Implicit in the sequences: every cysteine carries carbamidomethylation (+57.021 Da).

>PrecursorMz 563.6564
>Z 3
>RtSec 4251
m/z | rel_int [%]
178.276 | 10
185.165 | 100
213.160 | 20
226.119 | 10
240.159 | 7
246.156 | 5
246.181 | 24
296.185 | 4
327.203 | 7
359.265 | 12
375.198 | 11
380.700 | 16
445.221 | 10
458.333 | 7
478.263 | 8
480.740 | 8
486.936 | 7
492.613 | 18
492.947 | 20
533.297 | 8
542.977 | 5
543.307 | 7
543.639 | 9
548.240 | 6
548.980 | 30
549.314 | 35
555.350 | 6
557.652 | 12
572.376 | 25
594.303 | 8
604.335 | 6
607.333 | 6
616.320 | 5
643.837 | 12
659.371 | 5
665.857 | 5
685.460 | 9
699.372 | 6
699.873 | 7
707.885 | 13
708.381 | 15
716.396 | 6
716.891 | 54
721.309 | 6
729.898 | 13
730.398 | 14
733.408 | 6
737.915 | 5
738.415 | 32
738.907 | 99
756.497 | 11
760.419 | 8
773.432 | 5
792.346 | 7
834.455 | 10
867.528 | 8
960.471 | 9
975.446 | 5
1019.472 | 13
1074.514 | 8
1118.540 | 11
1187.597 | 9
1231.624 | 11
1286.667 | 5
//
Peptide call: VIPQLTQEAINVIVK with an aluminium ion in place of three protons (+23.958 Da); the site is not settled
ID confidence: very likely
Protein match: DNA replication licensing factor MCM3 (MCM3, P24279); Protein's organism: Saccharomyces cerevisiae; Observed mass: 1687.947 Da
Fragment assignments:
246.181: y2
359.265: y3
458.333: y4
572.376: y5
685.460: y6
756.497: y7
738.907: y13(2+)
213.160: b2
1231.624: b11
555.350: y5-17
729.898: y13-18(2+)
185.165: a2
557.652: p-18(3+)
226.119: internal PQ
327.203: internal INV
721.309: internal PQLTQE[Cation:Al]
730.398: y13-18(2+)+i

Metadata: Sampled organism(s): Saccharomyces cerevisiae. Crosslinking mass spectrometry was used to check the 3D organisation of the phosphorylated MCM2-7 double hexamer bound to Sld3-Sld7, especially the flexible Sld3/7 regions, in support of cryo-EM models. A single BS3-crosslinked preparation was digested and fractionated by size exclusion chromatography, and each fraction was analysed by LC-MS/MS, with some fractions injected twice. Sample details: run type: fraction series; material: purified MCM2-7 double hexamer-Sld3/Sld7 protein complex; treatment: BS3 crosslinking; dose: 5 mM BS3; extract: tryptic peptides, size exclusion enriched crosslinked peptides; fraction: SEC fraction 8. Proteins were digested with trypsin. Instrument = Orbitrap Fusion Lumos.